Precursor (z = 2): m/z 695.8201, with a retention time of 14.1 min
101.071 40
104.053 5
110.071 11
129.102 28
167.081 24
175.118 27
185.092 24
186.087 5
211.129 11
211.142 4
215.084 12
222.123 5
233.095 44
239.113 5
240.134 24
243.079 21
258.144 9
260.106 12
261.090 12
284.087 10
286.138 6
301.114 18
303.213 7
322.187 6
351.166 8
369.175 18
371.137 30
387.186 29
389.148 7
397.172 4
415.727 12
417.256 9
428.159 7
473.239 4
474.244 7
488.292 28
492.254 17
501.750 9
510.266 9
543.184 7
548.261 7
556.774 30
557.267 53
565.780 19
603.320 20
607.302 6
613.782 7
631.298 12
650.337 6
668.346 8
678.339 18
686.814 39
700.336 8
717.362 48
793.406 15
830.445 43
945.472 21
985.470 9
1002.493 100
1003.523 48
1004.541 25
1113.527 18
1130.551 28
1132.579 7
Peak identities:
ion	m/z
y1 +R	175.118
y2 +K	303.213
y3 +N	417.256
y4 +A	488.292
y5 +D	603.320
y6 +N	717.362
y7 +L	830.445
y7^2	415.727
y8 +D	945.472
y8^2	473.239
y9 +G	1002.493
y9^2	501.750
y10 +Q	1130.551
y10^2	565.780
y11^2 +M	631.298
b2 +EM	261.090
b3 +Q	389.148
y6-17	700.336
y9-17	985.470
y10-17	1113.527
y10-18^2	556.774
y10-17^2	557.267
b2-18	243.079
b3-18	371.137
b4-18	428.159
b5-18	543.184
a2	233.095
prec-18^2	686.814
internal QG	186.087
internal MQ	260.106
internal GDL	286.138
internal QGD	301.114
Imm-Q	101.071
Imm-M	104.053
Call: EMQGDLNDANKR
Confidence: 0.99
Lower-ranked matches: nothing close
Formula: C54H91N19O22S
Calculated mass: 1389.6307 Da
Intensity explained: 65%
Cleavages seen: 11 of 11
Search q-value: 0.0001
Stretches of unproven order: none
Likely co-fragmented peptide: EKEPLVSSTNTGK (2+), giving b2 258.144, b3 387.186, y6 607.302, y8 793.406, y11 1132.579

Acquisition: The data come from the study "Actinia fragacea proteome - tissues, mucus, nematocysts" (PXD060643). The biological source of the sample is Actinia fragacea. Conditions of this sample: material: nematocysts; extract: SDT buffer protein extract, trypsin digest. Cleavage enzyme: trypsin. Instrument used: Q Exactive HF.